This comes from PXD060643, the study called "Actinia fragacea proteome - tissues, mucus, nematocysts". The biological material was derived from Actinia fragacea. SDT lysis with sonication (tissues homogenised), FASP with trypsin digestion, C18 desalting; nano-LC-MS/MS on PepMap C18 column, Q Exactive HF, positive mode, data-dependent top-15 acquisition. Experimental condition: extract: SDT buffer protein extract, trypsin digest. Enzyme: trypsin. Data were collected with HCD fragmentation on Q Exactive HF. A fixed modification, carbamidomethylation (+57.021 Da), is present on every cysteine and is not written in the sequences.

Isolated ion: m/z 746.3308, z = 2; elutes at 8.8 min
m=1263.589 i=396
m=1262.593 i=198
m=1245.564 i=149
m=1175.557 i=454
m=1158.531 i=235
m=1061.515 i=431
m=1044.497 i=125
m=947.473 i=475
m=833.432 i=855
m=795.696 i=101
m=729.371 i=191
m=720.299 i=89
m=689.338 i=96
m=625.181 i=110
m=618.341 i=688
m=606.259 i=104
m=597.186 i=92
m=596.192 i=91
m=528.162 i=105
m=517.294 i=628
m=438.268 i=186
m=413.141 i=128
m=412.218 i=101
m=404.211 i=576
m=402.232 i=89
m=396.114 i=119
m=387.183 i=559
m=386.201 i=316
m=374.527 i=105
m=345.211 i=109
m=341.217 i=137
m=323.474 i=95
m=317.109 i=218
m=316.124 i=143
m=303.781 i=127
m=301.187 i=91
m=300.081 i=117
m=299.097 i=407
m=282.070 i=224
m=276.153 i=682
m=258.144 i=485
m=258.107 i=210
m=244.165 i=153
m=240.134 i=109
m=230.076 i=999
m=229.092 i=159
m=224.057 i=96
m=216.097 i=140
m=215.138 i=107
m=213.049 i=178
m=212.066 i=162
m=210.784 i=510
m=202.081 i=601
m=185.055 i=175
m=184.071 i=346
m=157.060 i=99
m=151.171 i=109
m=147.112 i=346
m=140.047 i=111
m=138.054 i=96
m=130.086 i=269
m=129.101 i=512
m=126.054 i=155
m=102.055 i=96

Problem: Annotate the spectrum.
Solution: 230.076 = b2 | 833.432 = y7 | 618.341 = y5 | 276.153 = y2 | 517.294 = y4 | 202.081 = a2 | 404.211 = y3 | 387.183 = y3-NH3 | 129.101 = y1-H2O | 258.144 = y2-H2O | 947.473 = y8 | 1175.557 = y10 | 1061.515 = y9 | 299.097 = b3-H2O | 147.112 = y1 | 386.201 = y3-H2O | 130.086 = y1-NH3 | 1158.531 = y10-NH3 | 317.109 = b3 | 258.107 = internal-QE | 1262.593 = y11 | 729.371 = y6-NH3 | 213.049 = b2-NH3 | 212.066 = b2-H2O | 229.092 = internal-NN | 1245.564 = y11-NH3 | 316.124 = internal-SNN | 216.097 = internal-SQ | 413.141 = b4-H2O | 1044.497 = y9-NH3 | 300.081 = b3-NH3 | 215.138 = internal-TL | 528.162 = b5-NH3 | 102.055 = E immonium

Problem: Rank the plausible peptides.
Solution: NDSNNNSQTLQEK [confident, 99%]

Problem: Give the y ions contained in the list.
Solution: y1, y2, y3, y4, y5, y7, y8, y9, y10 and y11.

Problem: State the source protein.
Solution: Rootletin-like isoform X1 (LOC116290534, A0A6P8HCS5, Actinia tenebrosa), residues 1795 to 1807.